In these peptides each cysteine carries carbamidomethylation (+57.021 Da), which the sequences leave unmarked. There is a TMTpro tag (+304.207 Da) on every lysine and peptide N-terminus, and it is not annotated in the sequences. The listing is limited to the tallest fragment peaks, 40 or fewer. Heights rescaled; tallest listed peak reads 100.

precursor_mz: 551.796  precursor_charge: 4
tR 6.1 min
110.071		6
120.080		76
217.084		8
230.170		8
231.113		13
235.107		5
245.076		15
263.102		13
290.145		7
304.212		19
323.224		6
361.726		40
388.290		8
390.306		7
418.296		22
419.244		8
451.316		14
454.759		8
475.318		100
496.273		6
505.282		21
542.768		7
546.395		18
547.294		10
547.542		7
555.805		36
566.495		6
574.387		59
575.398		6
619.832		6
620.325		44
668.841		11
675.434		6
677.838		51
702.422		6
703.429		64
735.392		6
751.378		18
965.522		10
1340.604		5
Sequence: LGVEFDETTADDRK - 99%
Molecular formula: C83[13C]14H156N20[15N]4O33
Explained intensity: 88%
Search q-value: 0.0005
From protein: Fatty acid-binding protein, heart (FABP3, P05413)
Protein positions: 67-80
Residues the ladder does not order: none
Fragment annotation:
- imm. F, 120.080
- int(FD-CO), 235.107
- int(DE), 245.076
- int(FD), 263.102
- y2(2+), 304.212
- y3(2+), 361.726
- a1, 390.306
- b1, 418.296
- y4(2+), 419.244
- y1, 451.316
- y5(2+), 454.759
- b2, 475.318
- y6-H2O(2+), 496.273
- y6(2+), 505.282
- a3, 546.395
- prec-H2O(4+), 547.294
- prec-NH3(4+), 547.542
- y7(2+), 555.805
- b3, 574.387
- y8(2+), 620.325
- y9-H2O(2+), 668.841
- a4, 675.434
- y9(2+), 677.838
- b4, 703.429
- prec(3+), 735.392
- y10(2+), 751.378
- b6, 965.522

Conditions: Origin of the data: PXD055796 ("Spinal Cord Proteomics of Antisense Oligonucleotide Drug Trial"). The sample under study is from Homo sapiens. Sample conditions: run type: fraction series; material: spinal cord tissue; extract: high-pH reversed-phase peptide fraction; fraction: 60. The digest was prepared with trypsin. Instrument: Orbitrap Astral; fragmentation: HCD.